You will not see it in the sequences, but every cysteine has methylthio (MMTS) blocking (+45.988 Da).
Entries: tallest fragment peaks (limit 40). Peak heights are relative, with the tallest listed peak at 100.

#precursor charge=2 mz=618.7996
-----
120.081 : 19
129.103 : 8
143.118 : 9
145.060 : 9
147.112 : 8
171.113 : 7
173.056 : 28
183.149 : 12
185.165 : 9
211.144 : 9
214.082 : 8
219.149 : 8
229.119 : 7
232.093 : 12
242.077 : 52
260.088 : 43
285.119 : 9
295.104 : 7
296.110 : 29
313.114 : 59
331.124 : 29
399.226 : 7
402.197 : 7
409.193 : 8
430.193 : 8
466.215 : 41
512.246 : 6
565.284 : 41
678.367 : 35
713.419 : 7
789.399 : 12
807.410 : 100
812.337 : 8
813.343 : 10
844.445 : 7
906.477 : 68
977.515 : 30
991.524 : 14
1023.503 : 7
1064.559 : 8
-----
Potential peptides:
* DGSAVEIVGLCK - firm, 99%
Modifications: only the fixed ones
Elemental formula: C51H89N13O18S2
Mass error: -3.5 ppm
Explained intensity: 82%
Bond coverage: 10 of 11
Species: Rattus norvegicus
Order not shown by the fragments: D1-G2
Ions assigned: 129.103 = y1-H2O; 143.118 = AV-CO internal; 145.060 = a2; 147.112 = y1; 171.113 = AV internal; 173.056 = b2; 229.119 = VE internal; 232.093 = a3; 242.077 = b3-H2O; 260.088 = b3; 296.110 = y2; 313.114 = b4-H2O; 331.124 = b4; 399.226 = EIVG internal; 402.197 = a5; 409.193 = y3; 430.193 = b5; 466.215 = y4; 565.284 = y5; 678.367 = y6; 789.399 = y7-H2O; 807.410 = y7; 906.477 = y8; 977.515 = y9

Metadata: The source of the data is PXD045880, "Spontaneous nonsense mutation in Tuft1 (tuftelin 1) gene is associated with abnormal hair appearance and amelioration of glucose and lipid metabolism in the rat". The sample comes from Rattus norvegicus. The sample: strain: BXH6 recombinant inbred; material: liver; genotype: Tuft1 nonsense mutant. Digestion was done with trypsin. Instrument and fragmentation method: Orbitrap Exploris 480, HCD.